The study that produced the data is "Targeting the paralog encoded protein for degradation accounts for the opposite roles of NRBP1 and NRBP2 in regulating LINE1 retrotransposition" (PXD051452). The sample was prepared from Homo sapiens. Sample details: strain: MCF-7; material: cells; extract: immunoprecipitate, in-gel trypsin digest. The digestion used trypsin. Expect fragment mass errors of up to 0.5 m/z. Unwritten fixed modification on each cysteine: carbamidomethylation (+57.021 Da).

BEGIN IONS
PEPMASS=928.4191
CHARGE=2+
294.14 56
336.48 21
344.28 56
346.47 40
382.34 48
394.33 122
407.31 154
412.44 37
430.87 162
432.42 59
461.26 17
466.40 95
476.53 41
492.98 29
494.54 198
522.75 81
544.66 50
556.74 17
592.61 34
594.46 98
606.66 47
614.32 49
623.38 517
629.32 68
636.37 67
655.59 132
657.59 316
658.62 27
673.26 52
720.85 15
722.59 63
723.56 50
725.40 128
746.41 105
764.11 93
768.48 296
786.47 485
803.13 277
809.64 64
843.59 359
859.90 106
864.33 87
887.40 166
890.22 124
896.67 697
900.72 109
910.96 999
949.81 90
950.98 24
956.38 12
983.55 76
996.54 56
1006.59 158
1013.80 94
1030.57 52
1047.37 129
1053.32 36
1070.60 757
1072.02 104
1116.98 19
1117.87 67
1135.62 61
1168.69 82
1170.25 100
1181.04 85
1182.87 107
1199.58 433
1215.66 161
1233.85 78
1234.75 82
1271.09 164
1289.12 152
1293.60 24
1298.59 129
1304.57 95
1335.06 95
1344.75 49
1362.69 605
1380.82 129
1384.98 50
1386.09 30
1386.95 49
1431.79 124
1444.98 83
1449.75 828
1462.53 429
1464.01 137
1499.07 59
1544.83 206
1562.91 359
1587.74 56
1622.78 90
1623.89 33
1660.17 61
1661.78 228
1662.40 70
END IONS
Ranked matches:
#1 GHVLSYEGGM(ox)SVTQCSK (99%)
PTMs: oxidation on M10; Elemental formula: C76H122N22O28S2; Theoretical neutral mass: 1854.8240 Da; Backbone bonds with an ion: 12 of 16; Protein: Nuclear receptor corepressor 2 (NCOR2, Q9Y618); Location: 1275-1291; Organism: Homo sapiens; Residues the ladder does not order: G1-H2, G9-M10, T13-Q14, S16-K17
Peak assignments: b3 (294.14), y3 (394.33), b4 (407.31), a5 (466.40), b5 (494.54), y5 (623.38), b6 (657.59), b6 iso1 (658.62), y6 (722.59), y13 2+ (725.40), b7-H2O (768.48), b7 (786.47), y7 (809.64), b8 (843.59), y9-NH3 (996.54), b10-NH3 (1030.57), y10 (1070.60), y11 (1199.58), b12-H2O (1215.66), y12-H2O (1344.75), y12 (1362.69), y13-H2O (1431.79), y13 (1449.75), y14-H2O (1544.83), y14 (1562.91), b15 (1622.78), b15 iso1 (1623.89), y15 (1661.78)